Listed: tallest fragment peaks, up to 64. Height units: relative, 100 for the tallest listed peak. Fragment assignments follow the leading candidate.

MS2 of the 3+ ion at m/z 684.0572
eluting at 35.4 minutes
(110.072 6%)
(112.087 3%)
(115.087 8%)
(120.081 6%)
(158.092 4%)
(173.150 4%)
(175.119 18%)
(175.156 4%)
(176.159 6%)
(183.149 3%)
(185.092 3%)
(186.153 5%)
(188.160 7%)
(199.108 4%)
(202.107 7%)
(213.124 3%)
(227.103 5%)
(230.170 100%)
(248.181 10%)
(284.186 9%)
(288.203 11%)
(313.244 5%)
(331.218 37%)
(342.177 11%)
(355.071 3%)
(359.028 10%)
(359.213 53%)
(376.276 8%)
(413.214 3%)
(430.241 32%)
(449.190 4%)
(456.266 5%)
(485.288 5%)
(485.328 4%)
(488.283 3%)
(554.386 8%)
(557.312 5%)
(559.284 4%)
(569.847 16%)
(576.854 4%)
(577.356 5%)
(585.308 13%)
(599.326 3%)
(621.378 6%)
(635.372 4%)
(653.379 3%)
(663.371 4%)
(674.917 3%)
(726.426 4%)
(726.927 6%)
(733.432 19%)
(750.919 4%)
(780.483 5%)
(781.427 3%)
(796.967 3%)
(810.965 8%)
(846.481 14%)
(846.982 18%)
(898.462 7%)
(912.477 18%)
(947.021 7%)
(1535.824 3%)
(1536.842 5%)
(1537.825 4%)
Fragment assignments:
y1 +R	175.119
y4 +APS	430.241
y5 +E	559.284
y8 +PLE[Methyl]	912.477
y9++ +K[TMT6plex]	635.372
y11++ +PV	733.432
b1 +[TMT6plex]-E	359.213
b2 +P	456.266
b3 +E	585.308
b5 +PV	781.427
b6++ +K[TMT6plex]	569.847
b8++ +PL	674.917
b10++ +E[Methyl]E	810.965
b11++ +A	846.481
y1-NH3	158.092
y3-NH3	342.177
y4-NH3	413.214
a1	331.218
a3	557.312
internal PS	185.092
internal PE-CO	199.108
internal PE	227.103
internal PVK[TMT6plex]	554.386
internal PEPVK[TMT6plex]	780.483
Imm-R-NH3	112.087
whole tag	230.170
b11++ iso1	846.982
Peptide: [TMT6plex]-EPEPVK[TMT6plex]PLE[Methyl]EAPSR 0.85; alternatively something unlisted 0.15
Chemical formula: C86[13C]8H154N20[15N]2O28 | Theoretical neutral mass: 2049.1512 Da | Mass error: -0.7 ppm | Explained intensity: 68% | Bonds covered: 10 of 13 | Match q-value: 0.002 | Order taken from the database: P4-V5, P7-L8, P12-S13

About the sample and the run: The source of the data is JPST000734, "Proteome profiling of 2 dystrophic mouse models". The sample derives from Mus musculus. Conditions of this sample: strain: C57BL/6 background; material: tibialis anterior muscle; health: mixed: healthy and Duchenne muscular dystrophy models; multiplexed genotypes: wild type, mdx, mdx52 (3 mice each); fraction: IEF fraction 65. Protease used: trypsin. MS/MS on Q Exactive, fragmentation by HCD.